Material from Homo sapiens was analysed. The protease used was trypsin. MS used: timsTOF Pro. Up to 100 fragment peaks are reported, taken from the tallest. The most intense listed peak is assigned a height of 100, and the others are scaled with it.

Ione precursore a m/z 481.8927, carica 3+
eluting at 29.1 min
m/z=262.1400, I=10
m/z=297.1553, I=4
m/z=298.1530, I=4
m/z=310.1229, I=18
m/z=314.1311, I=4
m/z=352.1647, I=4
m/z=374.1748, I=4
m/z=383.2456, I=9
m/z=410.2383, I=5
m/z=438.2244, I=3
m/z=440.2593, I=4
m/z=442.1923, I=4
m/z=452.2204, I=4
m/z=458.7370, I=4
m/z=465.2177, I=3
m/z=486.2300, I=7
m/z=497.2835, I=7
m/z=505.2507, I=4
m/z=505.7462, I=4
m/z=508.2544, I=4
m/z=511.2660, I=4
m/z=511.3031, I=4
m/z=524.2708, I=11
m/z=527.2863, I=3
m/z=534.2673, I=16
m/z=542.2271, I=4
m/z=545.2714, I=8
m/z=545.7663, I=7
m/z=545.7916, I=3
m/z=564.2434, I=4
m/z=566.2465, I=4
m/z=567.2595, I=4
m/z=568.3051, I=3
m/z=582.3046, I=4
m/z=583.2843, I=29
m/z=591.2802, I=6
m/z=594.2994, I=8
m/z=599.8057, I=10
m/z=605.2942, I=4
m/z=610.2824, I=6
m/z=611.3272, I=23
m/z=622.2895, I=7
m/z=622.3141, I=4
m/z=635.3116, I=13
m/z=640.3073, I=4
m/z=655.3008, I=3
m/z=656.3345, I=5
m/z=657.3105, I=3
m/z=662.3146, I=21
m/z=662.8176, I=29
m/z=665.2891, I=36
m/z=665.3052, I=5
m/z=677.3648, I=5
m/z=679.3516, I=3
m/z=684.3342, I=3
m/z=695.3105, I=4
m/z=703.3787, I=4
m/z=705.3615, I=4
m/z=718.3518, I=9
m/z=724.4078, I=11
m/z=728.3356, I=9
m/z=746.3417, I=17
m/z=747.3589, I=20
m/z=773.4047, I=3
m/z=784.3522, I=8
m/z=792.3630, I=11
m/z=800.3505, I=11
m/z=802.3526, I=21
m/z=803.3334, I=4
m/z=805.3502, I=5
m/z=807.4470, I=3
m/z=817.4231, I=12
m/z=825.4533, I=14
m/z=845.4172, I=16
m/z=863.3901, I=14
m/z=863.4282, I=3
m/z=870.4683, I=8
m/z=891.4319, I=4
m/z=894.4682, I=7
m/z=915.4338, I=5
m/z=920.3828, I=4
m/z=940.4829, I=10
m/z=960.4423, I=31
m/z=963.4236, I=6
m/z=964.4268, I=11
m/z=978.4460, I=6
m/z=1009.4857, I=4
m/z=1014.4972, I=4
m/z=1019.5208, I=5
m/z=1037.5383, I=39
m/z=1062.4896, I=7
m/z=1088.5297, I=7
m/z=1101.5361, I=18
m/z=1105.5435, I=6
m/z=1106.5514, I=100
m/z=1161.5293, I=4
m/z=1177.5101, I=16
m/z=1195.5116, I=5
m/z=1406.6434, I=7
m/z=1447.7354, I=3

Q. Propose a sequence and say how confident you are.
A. {"C(pam)YPDRVDYVDK": "99%"}

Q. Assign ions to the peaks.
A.
  262.1400 y2
  524.2708 y4
  894.4682 y7
  1009.4857 y8
  505.2507 y8^2
  1106.5514 y9
  635.3116 y10^2
  805.3502 b6
  920.3828 b7
  542.2271 b8^2
  1088.5297 y9-H2O
  545.2714 y9-NH3^2
  310.1229 a2
  486.2300 internal DRVD
  534.2673 internal RVDY
  583.2843 internal PDRVD
  746.3417 internal PDRVDY

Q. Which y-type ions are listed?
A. y2, y4, y7, y8, y9 and y10.

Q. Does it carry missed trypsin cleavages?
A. 1 left uncut: after R5.